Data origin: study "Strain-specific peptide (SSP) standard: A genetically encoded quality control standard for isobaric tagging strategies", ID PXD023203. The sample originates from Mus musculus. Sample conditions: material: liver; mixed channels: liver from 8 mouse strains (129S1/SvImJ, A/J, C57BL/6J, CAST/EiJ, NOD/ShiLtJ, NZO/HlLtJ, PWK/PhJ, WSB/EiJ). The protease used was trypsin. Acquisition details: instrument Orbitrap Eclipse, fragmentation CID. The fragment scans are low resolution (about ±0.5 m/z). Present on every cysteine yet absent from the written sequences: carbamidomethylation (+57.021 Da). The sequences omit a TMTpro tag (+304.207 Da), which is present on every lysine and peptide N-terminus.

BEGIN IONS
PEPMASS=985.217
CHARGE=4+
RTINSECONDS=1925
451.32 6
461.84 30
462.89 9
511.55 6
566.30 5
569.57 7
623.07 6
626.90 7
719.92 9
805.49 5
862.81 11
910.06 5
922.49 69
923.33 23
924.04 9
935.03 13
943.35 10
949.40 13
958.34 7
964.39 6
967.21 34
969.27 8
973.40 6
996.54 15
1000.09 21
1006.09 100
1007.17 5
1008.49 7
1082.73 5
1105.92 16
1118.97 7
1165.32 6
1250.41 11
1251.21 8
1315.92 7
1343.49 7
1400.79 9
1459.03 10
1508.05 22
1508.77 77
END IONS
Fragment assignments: 451.32 y(1); 566.30 y(2); 922.49 y(6); 461.84 y(6)^2; 511.55 y(7)^2; 1250.41 y(23)^2; 1343.49 y(25)^2; 1400.79 y(26)^2; 967.21 y(27)^3; 569.57 b(8)^2; 626.90 b(9)^2; 805.49 b(13)^2; 862.81 b(14)^2; 1082.73 b(19)^2; 949.40 b(26)^3; 1459.03 b(27)^2; 1508.05 b(28)^2; 1006.09 b(28)^3; 1105.92 b(31)^3; 923.33 y(6) isotope
Candidate peptides:
#1 HAEQNGPVDGQGDNPGSQAAEHGADTAVPSDGDK isolated at M+1 | weak
#2 HAEQN(deam)GPVDGQGDNPGSQAAEHGADTAVPSDGDK | very weak
#3 HAEQNGPVDGQGDN(deam)PGSQAAEHGADTAVPSDGDK | very weak
#4 HAEQNGPVDGQ(deam)GDNPGSQAAEHGADTAVPSDGDK | very weak
Protein: Heat shock 70 kDa protein 4 (Hspa4, Q61316)
Protein's organism: Mus musculus
Neutral mass: 3936.839 Da (M+1 peak)